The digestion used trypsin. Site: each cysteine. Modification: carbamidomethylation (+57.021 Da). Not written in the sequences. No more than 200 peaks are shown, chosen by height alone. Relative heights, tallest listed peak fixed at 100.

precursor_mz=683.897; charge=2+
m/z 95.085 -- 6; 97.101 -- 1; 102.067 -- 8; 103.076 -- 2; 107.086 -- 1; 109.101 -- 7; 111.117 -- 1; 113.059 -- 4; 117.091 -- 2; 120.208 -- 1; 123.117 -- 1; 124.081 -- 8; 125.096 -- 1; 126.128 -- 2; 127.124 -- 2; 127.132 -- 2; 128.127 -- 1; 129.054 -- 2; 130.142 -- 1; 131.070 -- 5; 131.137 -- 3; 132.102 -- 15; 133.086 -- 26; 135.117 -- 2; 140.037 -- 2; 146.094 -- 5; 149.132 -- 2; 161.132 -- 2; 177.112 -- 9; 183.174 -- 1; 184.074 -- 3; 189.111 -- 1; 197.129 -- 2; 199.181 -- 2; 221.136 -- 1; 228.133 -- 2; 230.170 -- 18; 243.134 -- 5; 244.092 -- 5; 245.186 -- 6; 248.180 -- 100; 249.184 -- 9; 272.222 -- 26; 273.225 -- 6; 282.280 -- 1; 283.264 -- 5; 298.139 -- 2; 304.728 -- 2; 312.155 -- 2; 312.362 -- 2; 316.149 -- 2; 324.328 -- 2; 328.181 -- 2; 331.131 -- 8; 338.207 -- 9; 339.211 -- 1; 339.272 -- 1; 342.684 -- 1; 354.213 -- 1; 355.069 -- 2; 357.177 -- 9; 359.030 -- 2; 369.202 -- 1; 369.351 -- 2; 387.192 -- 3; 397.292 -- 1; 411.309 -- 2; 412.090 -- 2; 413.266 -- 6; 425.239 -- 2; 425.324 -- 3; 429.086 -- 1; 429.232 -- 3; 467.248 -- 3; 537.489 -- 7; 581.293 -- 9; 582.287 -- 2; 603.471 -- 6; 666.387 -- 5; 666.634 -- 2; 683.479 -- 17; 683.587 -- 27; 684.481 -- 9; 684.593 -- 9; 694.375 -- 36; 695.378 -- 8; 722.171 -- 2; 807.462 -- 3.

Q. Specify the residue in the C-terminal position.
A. The residue is leucine or isoleucine (L/I).

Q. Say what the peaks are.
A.
- 694.375: b6
- 132.102: y1
- 581.293: b5
- 338.207: b3
- 695.378: b6 iso1
- 245.186: y2
- 666.387: a6
- 807.462: b7
- 467.248: b4
- 197.129: a2
- 339.211: b3 iso1

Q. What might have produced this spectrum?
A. (pyro)-QILENIIDSLII (prob. 0.99)

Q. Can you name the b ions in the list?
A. b3, b4, b5, b6 and b7.

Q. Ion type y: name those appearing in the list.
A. y1 and y2.

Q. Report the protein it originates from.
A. Purine-nucleoside phosphorylase (EC547_01105, A0AB37V1P6, Helicobacter pylori), residues 169 to 180; number of other genes with the same peptide: 15.

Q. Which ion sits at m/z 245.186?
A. Ion y2 is the peak at m/z 245.186: the last 2 residues (II), charge 1+.